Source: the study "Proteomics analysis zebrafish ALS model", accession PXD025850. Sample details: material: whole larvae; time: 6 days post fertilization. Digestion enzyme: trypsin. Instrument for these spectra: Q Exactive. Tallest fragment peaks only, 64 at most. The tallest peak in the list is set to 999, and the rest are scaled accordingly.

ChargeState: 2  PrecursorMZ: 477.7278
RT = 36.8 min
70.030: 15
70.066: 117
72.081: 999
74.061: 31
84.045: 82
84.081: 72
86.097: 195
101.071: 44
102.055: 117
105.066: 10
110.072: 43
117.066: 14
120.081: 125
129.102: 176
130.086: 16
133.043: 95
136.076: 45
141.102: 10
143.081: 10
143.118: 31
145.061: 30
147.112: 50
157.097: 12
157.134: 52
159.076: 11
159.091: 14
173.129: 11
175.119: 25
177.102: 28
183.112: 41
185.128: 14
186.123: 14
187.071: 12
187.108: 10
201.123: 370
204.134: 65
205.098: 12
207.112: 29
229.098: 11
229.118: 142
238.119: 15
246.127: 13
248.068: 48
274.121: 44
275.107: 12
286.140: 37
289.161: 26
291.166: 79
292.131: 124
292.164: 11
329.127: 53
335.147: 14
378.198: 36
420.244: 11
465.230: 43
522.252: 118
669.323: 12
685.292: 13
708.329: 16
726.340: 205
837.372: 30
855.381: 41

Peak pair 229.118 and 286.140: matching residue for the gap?
Between the peaks lies a gap of 57.022, matching glycine (G), for which the residue mass is 57.021.

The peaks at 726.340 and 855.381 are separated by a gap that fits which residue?
The peaks are 129.041 apart, matching glutamate (E) with residue mass 129.043.

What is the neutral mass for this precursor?
The expression (m/z − 1.00728) × 2 evaluates to 953.441 Da.

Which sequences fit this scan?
{"VEGFGSSSGK": "99%"}

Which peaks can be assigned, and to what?
| m/z | ion |
|---|---|
| 147.11 | y1 |
| 204.13 | y2 |
| 291.17 | y3 |
| 378.20 | y4 |
| 465.23 | y5 |
| 522.25 | y6 |
| 669.32 | y7 |
| 726.34 | y8 |
| 855.38 | y9 |
| 229.12 | b2 |
| 286.14 | b3 |
| 129.10 | y1-H2O |
| 130.09 | y1-NH3 |
| 186.12 | y2-H2O |
| 187.11 | y2-NH3 |
| 708.33 | y8-H2O |
| 837.37 | y9-H2O |
| 201.12 | a2 |
| 117.07 | internal GS-CO |
| 145.06 | internal GS |
| 159.08 | internal EG-CO |
| 177.10 | internal GF-CO |
| 187.07 | internal EG |
| 205.10 | internal GF |
| 274.12 | internal FGS-H2O |
| 292.13 | internal FGS |
| 72.08 | immonium V |
| 84.05 | immonium E-H2O |
| 84.08 | immonium K-NH3 |
| 102.06 | immonium E |
| 120.08 | immonium F |

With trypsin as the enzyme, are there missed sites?
Missed sites: 0.